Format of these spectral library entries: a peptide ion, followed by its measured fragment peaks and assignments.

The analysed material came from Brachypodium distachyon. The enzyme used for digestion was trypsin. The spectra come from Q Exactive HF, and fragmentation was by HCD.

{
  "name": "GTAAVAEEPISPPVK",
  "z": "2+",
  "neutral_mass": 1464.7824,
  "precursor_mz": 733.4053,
  "ions": [[110.072, 8], [120.081, 10], [127.087, 5], [129.102, 24, "y1-H2O"], [130.086, 10, "y1-NH3"], [136.076, 34], [141.066, 14, "b2-H2O"], [143.118, 9, "internal AV-CO"], [147.113, 12, "y1"], [155.081, 8], [159.077, 8, "b2"], [167.081, 6], [171.113, 14, "internal AV"], [175.119, 23], [186.088, 7], [187.143, 6], [197.129, 9, "internal PV"], [212.103, 56, "b3-H2O"], [216.099, 7], [221.129, 29], [230.113, 30, "b3"], [242.150, 9, "internal AAV"], [248.162, 6], [249.123, 8], [255.146, 9], [256.129, 12], [266.150, 6], [273.157, 12, "a4"], [283.140, 17, "b4-H2O"], [298.178, 6, "internal PIS"], [299.139, 6], [301.150, 65, "b4"], [302.665, 18], [311.170, 5], [312.192, 9], [343.236, 9, "y3"], [354.175, 6], [354.219, 7], [355.197, 17], [360.193, 8], [372.183, 7], [372.226, 10, "a5"], [382.209, 21, "b5-H2O"], [400.220, 12, "b5"], [440.287, 100, "y4"], [443.263, 5], [453.243, 7, "b6-H2O"], [516.784, 10], [527.319, 26, "y5"], [531.288, 6], [545.296, 9], [600.314, 6], [600.814, 10], [701.393, 14], [737.458, 51, "y7"], [823.385, 19], [866.506, 19, "y8"], [924.437, 9], [935.506, 17], [995.541, 22, "y9"], [1032.556, 14], [1066.578, 62, "y10"], [1089.581, 21], [1165.653, 21, "y11"]]
}
Estimated confidence: 99%

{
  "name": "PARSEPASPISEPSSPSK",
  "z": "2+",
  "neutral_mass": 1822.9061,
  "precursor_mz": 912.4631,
  "ions": [[110.072, 18], [129.102, 73, "y1-H2O"], [136.076, 17], [147.113, 16, "y1"], [175.118, 24], [185.093, 8, "internal SP"], [203.122, 35], [215.943, 9], [215.965, 29], [215.988, 14], [216.134, 8, "y2-H2O"], [231.116, 48], [233.114, 10], [234.144, 12, "y2"], [240.134, 24], [241.140, 8], [243.136, 11], [254.114, 9, "internal PSS-H2O"], [272.125, 10, "internal PSS"], [302.647, 33], [313.188, 9, "y3-H2O"], [325.198, 8, "b3"], [326.174, 9], [331.197, 100, "y3"], [418.233, 22, "y4"], [454.265, 8], [458.235, 67], [541.274, 37, "b5"], [587.301, 14], [602.314, 98, "y6"], [709.368, 15, "b7"], [715.398, 9], [716.397, 11], [796.397, 39, "b8"], [796.912, 11], [818.396, 16, "y8"], [848.399, 8], [862.461, 10], [894.465, 11], [894.950, 10], [902.970, 12], [903.449, 33, "precursor-H2O²⁺"], [978.542, 11, "a10"], [1006.543, 20, "b10"], [1007.528, 10], [1028.534, 17, "y10"], [1089.542, 9], [1090.553, 19], [1093.557, 12, "b11"], [1194.616, 13, "a12"], [1219.602, 17], [1220.581, 25], [1221.601, 18], [1222.613, 86, "b12"], [1283.653, 23, "y13"], [1346.664, 9], [1347.687, 11], [1348.675, 12], [1364.688, 9], [1465.747, 10], [1475.726, 15, "b15-H2O"], [1476.701, 10, "b15-NH3"], [1478.750, 12], [1493.726, 26, "b15"]]
}
Estimated confidence: 99%

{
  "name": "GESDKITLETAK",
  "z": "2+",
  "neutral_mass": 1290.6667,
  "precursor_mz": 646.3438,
  "ions": [[110.071, 9], [112.087, 4], [116.071, 7], [120.081, 8], [129.102, 100, "y1-H2O"], [129.113, 6], [130.086, 27, "y1-NH3"], [136.076, 27], [141.066, 14], [147.113, 46, "y1"], [158.092, 6], [159.076, 29, "a2"], [175.119, 22], [181.097, 7], [187.071, 46, "b2"], [187.143, 5], [189.087, 7], [200.138, 7, "y2-H2O"], [201.122, 4, "y2-NH3"], [213.087, 5], [215.127, 33], [218.150, 25, "y2"], [226.117, 10], [243.133, 4, "internal LE"], [244.130, 7, "internal DK"], [274.101, 8, "b3"], [292.129, 7], [302.626, 6], [302.668, 11], [313.149, 7, "internal SDK-H2O"], [319.198, 32, "y3"], [331.160, 10, "internal SDK"], [371.119, 5, "b4-H2O"], [389.128, 6, "b4"], [426.235, 5], [431.153, 4], [444.245, 6, "internal SDKI"], [448.238, 11, "y4"], [452.279, 6, "y8²⁺"], [473.111, 6], [501.308, 4], [511.807, 6], [553.303, 10, "y10²⁺"], [561.320, 13, "y5"], [612.296, 7, "b6-H2O"], [627.355, 18], [628.344, 32], [630.308, 15, "b6"], [637.326, 8, "precursor-H2O²⁺"], [662.372, 40, "y6"], [677.350, 7], [711.440, 6], [731.341, 8], [743.444, 16], [758.861, 6], [775.457, 32, "y7"], [776.448, 11], [790.367, 6], [844.436, 5, "b8"], [903.535, 10, "y8"], [904.552, 6], [973.478, 5, "b9"], [1018.576, 6, "y9"], [1105.598, 12, "y10"]]
}
Estimated confidence: 99%

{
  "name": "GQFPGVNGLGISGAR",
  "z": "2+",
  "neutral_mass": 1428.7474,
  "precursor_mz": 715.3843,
  "ions": [[110.072, 8], [115.475, 6], [120.081, 51, "imm. F"], [129.065, 8], [129.103, 46], [130.087, 12], [136.075, 16], [139.713, 7], [140.952, 7], [143.118, 14], [147.113, 21], [155.081, 18], [157.134, 9], [158.092, 9, "a2"], [169.061, 20, "b2-NH3"], [171.112, 14], [175.119, 27, "y1"], [185.165, 36], [186.088, 72, "b2"], [201.123, 9], [211.144, 8], [213.160, 19], [214.839, 100], [217.134, 9], [226.121, 7], [228.135, 12, "internal GLG"], [229.116, 8], [240.135, 7], [244.165, 10], [248.140, 9], [251.151, 9], [255.145, 9], [272.166, 8], [297.311, 7], [302.634, 30], [302.675, 14], [312.021, 7], [333.156, 8, "b3"], [341.219, 18, "internal GLGI"], [373.225, 8], [390.209, 12, "y4"], [508.106, 8], [516.293, 9], [520.312, 15], [543.225, 12], [544.222, 20], [549.305, 25, "y12²⁺"], [560.315, 13, "y6"], [670.414, 10], [730.413, 20, "y8"], [731.434, 8], [828.439, 13], [844.455, 24, "y9"], [902.479, 9], [943.520, 8, "y10"], [1000.552, 13, "y11"], [1097.596, 40, "y12"]]
}
Estimated confidence: 99%